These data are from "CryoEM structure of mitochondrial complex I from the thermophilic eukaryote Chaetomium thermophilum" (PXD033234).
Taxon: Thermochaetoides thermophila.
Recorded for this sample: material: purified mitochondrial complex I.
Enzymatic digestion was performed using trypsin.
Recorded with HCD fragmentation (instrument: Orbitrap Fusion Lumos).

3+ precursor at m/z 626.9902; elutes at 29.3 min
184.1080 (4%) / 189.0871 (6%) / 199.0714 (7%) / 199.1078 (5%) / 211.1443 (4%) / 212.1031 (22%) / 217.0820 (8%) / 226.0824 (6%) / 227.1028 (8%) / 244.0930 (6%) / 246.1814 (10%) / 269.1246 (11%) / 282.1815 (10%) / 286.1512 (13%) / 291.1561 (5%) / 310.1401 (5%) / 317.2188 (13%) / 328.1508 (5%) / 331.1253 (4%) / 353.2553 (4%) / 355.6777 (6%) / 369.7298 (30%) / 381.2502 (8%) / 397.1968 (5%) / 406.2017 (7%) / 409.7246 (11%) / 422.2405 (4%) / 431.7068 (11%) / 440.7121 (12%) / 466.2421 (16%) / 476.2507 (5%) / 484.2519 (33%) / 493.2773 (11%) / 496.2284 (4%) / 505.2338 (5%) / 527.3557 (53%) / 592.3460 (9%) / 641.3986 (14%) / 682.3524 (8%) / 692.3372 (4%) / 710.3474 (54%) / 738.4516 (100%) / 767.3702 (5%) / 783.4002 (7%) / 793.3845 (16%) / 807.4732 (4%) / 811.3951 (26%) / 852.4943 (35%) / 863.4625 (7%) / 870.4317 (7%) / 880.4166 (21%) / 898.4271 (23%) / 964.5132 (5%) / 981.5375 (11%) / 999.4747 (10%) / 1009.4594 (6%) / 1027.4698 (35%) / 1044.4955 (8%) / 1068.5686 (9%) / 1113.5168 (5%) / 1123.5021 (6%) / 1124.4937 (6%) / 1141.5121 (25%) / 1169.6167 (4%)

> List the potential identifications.
ERPTPETSENPNPLAVK [0.99]

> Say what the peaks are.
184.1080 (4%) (NP-CO internal) / 189.0871 (6%) (TS internal) / 199.0714 (7%) (SE-H2O internal) / 199.1078 (5%) (PT internal) / 211.1443 (4%) (PL internal) / 212.1031 (22%) (NP internal) / 217.0820 (8%) (SE internal) / 226.0824 (6%) (EN-H2O internal) / 227.1028 (8%) (PE internal) / 244.0930 (6%) (EN internal) / 246.1814 (10%) (y2) / 269.1246 (11%) (b2-NH3) / 282.1815 (10%) (PLA internal) / 286.1512 (13%) (b2) / 291.1561 (5%) (b5²⁺) / 310.1401 (5%) (TPE-H2O internal) / 317.2188 (13%) (y3) / 328.1508 (5%) (TPE internal) / 331.1253 (4%) (SEN internal) / 353.2553 (4%) (none) / 355.6777 (6%) (b6²⁺) / 369.7298 (30%) (y7²⁺) / 381.2502 (8%) (PLAV internal) / 397.1968 (5%) (b7-H2O²⁺) / 406.2017 (7%) (b7²⁺) / 409.7246 (11%) (none) / 422.2405 (4%) (PNPL internal) / 431.7068 (11%) (none) / 440.7121 (12%) (b8-H2O²⁺) / 466.2421 (16%) (b4-H2O) / 476.2507 (5%) (none) / 484.2519 (33%) (b4) / 493.2773 (11%) (PNPLA internal) / 496.2284 (4%) (none) / 505.2338 (5%) (b9-H2O²⁺) / 527.3557 (53%) (y5) / 592.3460 (9%) (PNPLAV internal) / 641.3986 (14%) (y6) / 682.3524 (8%) (a6) / 692.3372 (4%) (b6-H2O) / 710.3474 (54%) (b6) / 738.4516 (100%) (y7) / 767.3702 (5%) (none) / 783.4002 (7%) (a7) / 793.3845 (16%) (b7-H2O) / 807.4732 (4%) (none) / 811.3951 (26%) (b7) / 852.4943 (35%) (y8) / 863.4625 (7%) (none) / 870.4317 (7%) (a8) / 880.4166 (21%) (b8-H2O) / 898.4271 (23%) (b8) / 964.5132 (5%) (y9-NH3) / 981.5375 (11%) (y9) / 999.4747 (10%) (a9) / 1009.4594 (6%) (b9-H2O) / 1027.4698 (35%) (b9) / 1044.4955 (8%) (none) / 1068.5686 (9%) (y10) / 1113.5168 (5%) (a10) / 1123.5021 (6%) (b10-H2O) / 1124.4937 (6%) (b10-NH3) / 1141.5121 (25%) (b10) / 1169.6167 (4%) (y11)

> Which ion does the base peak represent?
Ion y7 is the peak at m/z 738.4516: the last 7 residues (PNPLAVK), charge 1+.

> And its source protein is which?
Putative dihydroorotate protein (CTHT_0037330, G0S7X5, Chaetomium thermophilum), residues 122 to 138.

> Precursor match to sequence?
The calculated m/z equals 626.9900; accordingly, the error equals +0.2 ppm.

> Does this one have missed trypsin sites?
It has none.